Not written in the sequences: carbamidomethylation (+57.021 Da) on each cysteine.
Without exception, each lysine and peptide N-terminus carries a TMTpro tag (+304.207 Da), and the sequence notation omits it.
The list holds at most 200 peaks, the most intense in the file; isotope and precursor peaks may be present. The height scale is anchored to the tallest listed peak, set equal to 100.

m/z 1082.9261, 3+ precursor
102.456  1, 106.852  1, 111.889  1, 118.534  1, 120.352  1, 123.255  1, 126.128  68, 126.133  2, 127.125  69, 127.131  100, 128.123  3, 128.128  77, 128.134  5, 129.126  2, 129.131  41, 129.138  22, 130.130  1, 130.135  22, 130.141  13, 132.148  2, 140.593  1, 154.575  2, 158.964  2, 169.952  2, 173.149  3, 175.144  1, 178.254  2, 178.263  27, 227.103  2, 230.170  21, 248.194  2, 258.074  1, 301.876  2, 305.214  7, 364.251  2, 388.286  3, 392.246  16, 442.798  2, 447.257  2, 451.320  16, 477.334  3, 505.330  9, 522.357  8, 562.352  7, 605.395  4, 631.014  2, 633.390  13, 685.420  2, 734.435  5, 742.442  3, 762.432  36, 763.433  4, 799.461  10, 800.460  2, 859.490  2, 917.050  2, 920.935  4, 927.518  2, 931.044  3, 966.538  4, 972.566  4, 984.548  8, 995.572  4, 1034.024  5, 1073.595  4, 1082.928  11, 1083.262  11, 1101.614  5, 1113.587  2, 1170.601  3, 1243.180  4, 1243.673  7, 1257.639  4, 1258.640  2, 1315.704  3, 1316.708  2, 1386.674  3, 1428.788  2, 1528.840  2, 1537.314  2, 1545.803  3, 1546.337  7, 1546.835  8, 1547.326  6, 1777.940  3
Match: SLGAEPLEVDLKESGEGQGGYAK
Confidence: 99%
Next best: none found
Modified residues: only the fixed ones
Chemical formula: C124[13C]21H235N29[15N]6O47
Mass error: -1.1 ppm
Cleavages seen: 21 of 22
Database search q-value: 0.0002
Protein: NAD(P) transhydrogenase, mitochondrial (Nnt, Q61941)
Position in protein: 268-290
Precursor neutral mass: 3245.756 Da
Order taken from the database: V9-D10
Annotation: 127.131 reporter | 128.128 reporter | 127.125 reporter | 126.128 reporter | 129.131 reporter | 762.432 b5 | 129.138 reporter | 130.135 reporter | 392.246 b1 | 451.320 y1 | 633.390 b4 | 130.141 reporter | 1082.928 parent+++ | 1083.262 parent+++ iso1 | 799.461 y5 | 505.330 b2 | 522.357 y2 | 984.548 y7 | 562.352 b3 | 305.214 tag ion | 1243.673 y18++ iso1 | 1101.614 b8 | 128.134 reporter | 734.435 a5 | 1257.639 y10 | 1243.180 y18++ | 763.433 b5 iso1 | 605.395 a4 | 966.538 y13++ | 1073.595 y15++ | 972.566 b7 | 995.572 b13++ | 1386.674 y11 | 742.442 y4 | 1170.601 y9 | 1315.704 b10 | 931.044 b12++ | 128.123 reporter | 477.334 a2 | 800.460 y5 iso1 | 1428.788 b11 | 1258.640 y10 iso1 | 126.133 reporter | 132.148 reporter | 1316.708 b10 iso1 | 859.490 b6 | 1113.587 y8 | 927.518 y6 | 685.420 y3 | 364.251 a1 | 227.103 EP internal | 129.126 reporter | 130.130 reporter

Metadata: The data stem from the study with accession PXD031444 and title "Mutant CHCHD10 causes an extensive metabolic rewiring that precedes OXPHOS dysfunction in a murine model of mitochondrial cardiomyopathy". The sample comes from Mus musculus. Digest: trypsin. Recorded with HCD fragmentation (instrument: Orbitrap Fusion Lumos).